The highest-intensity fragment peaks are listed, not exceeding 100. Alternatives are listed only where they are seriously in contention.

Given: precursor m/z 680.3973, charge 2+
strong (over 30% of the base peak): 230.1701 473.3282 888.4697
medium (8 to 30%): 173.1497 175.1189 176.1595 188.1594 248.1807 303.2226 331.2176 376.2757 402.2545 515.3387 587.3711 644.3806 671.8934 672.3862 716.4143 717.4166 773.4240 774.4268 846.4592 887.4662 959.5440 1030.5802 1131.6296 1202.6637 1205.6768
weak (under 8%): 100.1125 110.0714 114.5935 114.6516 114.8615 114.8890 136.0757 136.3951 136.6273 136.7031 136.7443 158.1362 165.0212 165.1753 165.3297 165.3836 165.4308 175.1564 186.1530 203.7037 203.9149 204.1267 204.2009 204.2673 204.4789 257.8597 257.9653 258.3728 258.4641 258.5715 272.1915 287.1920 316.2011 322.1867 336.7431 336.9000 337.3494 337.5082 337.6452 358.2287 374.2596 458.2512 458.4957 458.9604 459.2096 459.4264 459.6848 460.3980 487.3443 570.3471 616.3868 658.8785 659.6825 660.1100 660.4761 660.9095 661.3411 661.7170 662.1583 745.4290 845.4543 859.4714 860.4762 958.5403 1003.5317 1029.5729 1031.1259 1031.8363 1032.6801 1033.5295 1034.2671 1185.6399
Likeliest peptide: (tmt)-TALEENPK(tmt) (confident)
Chemical formula: C54[13C]8H104N12[15N]2O19 | Calculated mass: 1358.7811 Da | Mass error: -0.8 ppm | Bond coverage: 7 of 7 | Precursor neutral mass: 1358.780 Da | Order taken from the database: none
Assigned peaks: 230.17 = whole tag; 473.33 = y2; 402.25 = b2; 331.22 = b1; 644.38 = b4; 515.34 = b3; 376.28 = y1; 773.42 = b5; 887.47 = b6; 587.37 = y3; 303.22 = a1; 716.41 = y4; 616.39 = a4; 374.26 = a2; 845.45 = y5; 745.43 = a5; 487.34 = a3; 859.47 = a6; 1029.57 = y7; 958.54 = y6; 570.35 = y3-NH3

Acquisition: The material is from Mus musculus. Digested with trypsin. MS instrument: Q Exactive | fragmentation: HCD.